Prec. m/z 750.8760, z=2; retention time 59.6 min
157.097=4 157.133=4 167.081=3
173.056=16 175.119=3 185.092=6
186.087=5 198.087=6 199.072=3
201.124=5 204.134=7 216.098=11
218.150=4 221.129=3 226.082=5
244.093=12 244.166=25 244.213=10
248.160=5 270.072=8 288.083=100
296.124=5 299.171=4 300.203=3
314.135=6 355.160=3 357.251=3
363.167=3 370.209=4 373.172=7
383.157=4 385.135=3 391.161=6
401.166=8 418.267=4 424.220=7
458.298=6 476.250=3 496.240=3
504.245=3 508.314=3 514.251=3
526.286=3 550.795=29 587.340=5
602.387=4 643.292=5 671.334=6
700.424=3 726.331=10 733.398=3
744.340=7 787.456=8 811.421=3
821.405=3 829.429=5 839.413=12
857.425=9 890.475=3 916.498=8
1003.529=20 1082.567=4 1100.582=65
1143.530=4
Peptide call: DGDLPSESIETLPK
Match probability: 0.99
Molecular formula: C64H105N15O26
Matched intensity: 64%
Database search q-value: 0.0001
From protein: Protein SEY1 homolog 2 (EHI_054180, C4M6U3)
Residues the ladder does not order: D1-G2, P13-K14
Interpreted peaks: 244.166: y2, 357.251: y3, 458.298: y4, 587.340: y5, 700.424: y6, 787.456: y7, 916.498: y8, 1003.529: y9, 1100.582: y10, 550.795: y10++, 173.056: b2, 288.083: b3, 401.166: b4, 1082.567: y10-H2O, 270.072: b3-H2O, 383.157: b4-H2O, 373.172: a4, 157.097: int(PS-CO), 167.081: int(PS-H2O), 185.092: int(PS), 201.124: int(SI), 296.124: int(PSE-H2O), 314.135: int(PSE), 514.251: int(PSESI), 643.292: int(PSESIE)

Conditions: Species sampled: Entamoeba histolytica HM-1:IMSS. The protease used was trypsin. Instrument of acquisition: Orbitrap Fusion Lumos.